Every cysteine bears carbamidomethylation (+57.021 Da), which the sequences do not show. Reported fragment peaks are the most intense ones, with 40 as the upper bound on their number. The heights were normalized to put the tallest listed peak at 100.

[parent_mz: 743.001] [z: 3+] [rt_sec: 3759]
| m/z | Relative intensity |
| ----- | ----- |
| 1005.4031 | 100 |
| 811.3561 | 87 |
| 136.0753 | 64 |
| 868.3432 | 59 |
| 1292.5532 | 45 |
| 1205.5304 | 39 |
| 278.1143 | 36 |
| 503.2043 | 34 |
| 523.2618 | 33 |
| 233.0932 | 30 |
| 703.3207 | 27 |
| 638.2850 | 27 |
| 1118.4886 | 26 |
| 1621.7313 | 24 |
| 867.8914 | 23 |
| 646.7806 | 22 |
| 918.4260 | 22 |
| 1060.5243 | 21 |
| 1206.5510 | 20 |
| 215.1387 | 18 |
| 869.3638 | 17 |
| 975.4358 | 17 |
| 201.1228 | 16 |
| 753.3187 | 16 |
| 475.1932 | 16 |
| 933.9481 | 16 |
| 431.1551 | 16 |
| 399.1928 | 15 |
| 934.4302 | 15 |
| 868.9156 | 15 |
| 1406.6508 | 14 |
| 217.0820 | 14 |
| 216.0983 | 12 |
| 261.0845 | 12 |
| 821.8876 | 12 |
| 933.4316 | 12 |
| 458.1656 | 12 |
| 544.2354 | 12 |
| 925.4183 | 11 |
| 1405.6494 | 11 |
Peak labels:
ion	m/z
y8	1005.4031
y14(2+)	811.3561
Imm-Y	136.0753
y7	868.3432
y11	1292.5532
y10	1205.5304
b2	278.1143
y8(2+)	503.2043
y4	523.2618
y12(2+)	703.3207
y5	638.2850
y9	1118.4886
y14	1621.7313
y15(2+)	867.8914
y11(2+)	646.7806
y16(2+)	918.4260
internal-TI	215.1387
y17(2+)	975.4358
internal-IS	201.1228
y6	753.3187
b4-H2O	475.1932
y12+i	1406.6508
internal-SE	217.0820
internal-NT	216.0983
b2-NH3	261.0845
y12	1405.6494
Candidate sequences: {"YNNTISELSSLHDDDSNFR": 0.99}
Theoretical neutral mass: 2225.9825 Da
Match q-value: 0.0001
Observed mass: 2225.981 Da
Order not fixed by the main ion series: Y1-N2, S6-E7, S16-R19

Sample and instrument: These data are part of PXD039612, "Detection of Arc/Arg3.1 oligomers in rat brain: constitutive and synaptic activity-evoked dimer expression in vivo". The sample was taken from Rattus norvegicus. The enzyme used for digestion was trypsin. Spectra from Orbitrap Exploris 480, fragmentation method HCD.